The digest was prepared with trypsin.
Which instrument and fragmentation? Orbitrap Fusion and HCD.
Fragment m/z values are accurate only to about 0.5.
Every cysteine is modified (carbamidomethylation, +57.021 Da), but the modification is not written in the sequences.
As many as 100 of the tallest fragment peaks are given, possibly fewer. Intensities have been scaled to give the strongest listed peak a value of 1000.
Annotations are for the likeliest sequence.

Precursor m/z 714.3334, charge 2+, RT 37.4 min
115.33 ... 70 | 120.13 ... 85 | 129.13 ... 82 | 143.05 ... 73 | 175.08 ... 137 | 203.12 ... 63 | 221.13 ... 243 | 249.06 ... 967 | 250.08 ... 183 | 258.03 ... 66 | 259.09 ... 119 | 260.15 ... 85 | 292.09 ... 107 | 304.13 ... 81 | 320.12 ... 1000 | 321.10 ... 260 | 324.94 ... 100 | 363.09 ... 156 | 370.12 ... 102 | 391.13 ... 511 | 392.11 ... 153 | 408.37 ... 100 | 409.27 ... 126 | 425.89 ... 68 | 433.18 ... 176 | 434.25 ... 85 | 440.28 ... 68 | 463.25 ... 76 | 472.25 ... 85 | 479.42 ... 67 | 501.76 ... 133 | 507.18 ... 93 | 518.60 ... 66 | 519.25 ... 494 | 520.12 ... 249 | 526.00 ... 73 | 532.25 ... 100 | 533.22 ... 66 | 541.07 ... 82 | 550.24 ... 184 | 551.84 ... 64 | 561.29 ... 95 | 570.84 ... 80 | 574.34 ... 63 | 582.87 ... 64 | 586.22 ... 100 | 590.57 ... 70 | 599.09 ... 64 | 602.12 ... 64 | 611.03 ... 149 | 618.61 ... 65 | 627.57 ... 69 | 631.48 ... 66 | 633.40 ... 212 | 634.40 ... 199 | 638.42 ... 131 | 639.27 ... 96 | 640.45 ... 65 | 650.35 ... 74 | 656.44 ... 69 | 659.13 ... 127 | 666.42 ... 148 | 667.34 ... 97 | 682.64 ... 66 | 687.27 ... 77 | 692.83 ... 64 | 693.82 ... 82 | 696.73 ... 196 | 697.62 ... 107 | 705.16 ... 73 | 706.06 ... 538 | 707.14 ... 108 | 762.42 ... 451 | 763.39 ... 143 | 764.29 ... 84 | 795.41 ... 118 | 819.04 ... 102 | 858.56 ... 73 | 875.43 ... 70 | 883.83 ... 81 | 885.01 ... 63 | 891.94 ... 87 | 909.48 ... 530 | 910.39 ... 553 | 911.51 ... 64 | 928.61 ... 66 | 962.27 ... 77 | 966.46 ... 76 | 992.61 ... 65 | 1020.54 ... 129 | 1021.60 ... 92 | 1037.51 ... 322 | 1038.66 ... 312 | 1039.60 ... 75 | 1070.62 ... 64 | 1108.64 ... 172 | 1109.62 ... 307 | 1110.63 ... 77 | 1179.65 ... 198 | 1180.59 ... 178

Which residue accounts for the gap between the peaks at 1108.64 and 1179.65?
Delta = 71.01; match: alanine (A) (residue mass 71.04).

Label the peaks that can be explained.
- 175.08: y1 +R
- 304.13: y2 +E
- 433.18: y3 +E
- 532.25: y4 +V
- 633.40: y5 +T
- 762.42: y6 +E
- 909.48: y7 +F
- 1037.51: y8 +Q
- 1108.64: y9 +A
- 1179.65: y10 +A
- 659.13: y11(2+) +H
- 249.06: b2 +(-17.03)-QH
- 320.12: b3 +A
- 391.13: b4 +A
- 519.25: b5 +Q
- 666.42: b6 +F
- 795.41: b7 +E
- 221.13: a2
- 292.09: a3
- 120.13: immonium F
- 392.11: b4 13C
- 763.39: y6 13C
- 1180.59: y10 13C

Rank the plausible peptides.
(-17.03)-QHAAQFETVEER
Certainty: confident, 99%

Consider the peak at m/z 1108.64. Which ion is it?
Peak at m/z 1108.64, assigned y9: the last 9 residues (AQFETVEER), charge 1+.